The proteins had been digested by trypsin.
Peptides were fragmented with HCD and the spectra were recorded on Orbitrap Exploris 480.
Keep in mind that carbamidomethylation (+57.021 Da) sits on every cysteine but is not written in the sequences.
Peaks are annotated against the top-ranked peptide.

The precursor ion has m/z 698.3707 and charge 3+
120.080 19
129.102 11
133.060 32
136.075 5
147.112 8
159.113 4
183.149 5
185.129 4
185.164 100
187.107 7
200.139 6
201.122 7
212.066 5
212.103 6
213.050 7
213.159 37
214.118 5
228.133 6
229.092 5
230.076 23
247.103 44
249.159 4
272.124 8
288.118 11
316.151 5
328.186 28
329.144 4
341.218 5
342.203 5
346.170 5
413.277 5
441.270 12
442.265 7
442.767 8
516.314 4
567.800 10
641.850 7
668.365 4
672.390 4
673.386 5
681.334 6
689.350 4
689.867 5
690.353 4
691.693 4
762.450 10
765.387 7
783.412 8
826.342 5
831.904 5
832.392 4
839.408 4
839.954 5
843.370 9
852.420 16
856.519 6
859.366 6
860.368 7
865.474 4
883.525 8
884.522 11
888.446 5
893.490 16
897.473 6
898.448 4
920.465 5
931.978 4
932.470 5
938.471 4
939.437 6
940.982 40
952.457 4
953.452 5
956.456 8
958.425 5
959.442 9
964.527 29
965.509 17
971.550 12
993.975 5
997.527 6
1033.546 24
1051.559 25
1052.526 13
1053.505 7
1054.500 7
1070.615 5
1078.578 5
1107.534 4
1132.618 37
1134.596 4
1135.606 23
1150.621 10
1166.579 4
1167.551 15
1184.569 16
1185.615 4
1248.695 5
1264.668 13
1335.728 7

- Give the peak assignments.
  y1 +K: 147.112
y7: 765.387
y8 +S: 852.420
y9 +L: 965.509
y10 +L: 1078.578
y11 +G: 1135.606
y12 +I: 1248.695
y13 +S: 1335.728
y13++: 668.365
y15++ +TE: 783.412
y16++ +L: 839.954
y17++ +D: 897.473
y18++ +S: 940.982
y19++ +I: 997.527
b2 +VI: 213.159
y1-H2O: 129.102
y2-NH3: 187.107
y6-H2O: 690.353
y6-NH3++: 346.170
y18-H2O++: 931.978
y18-NH3++: 932.470
a2: 185.164
internal ISD: 316.151
immonium F: 120.080

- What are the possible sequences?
  VISDLTESIGLLSGDFNKGK, probability 90%
Probable second peptide in the scan: VLDLIAHMASVNN (2+), giving y1 133.060, y2 247.103, b3 328.186, b4 441.270, b7 762.450, b8 893.490, y9 956.456, b9 964.527, b10 1051.559, b11 1150.621, y11 1184.569, b12 1264.668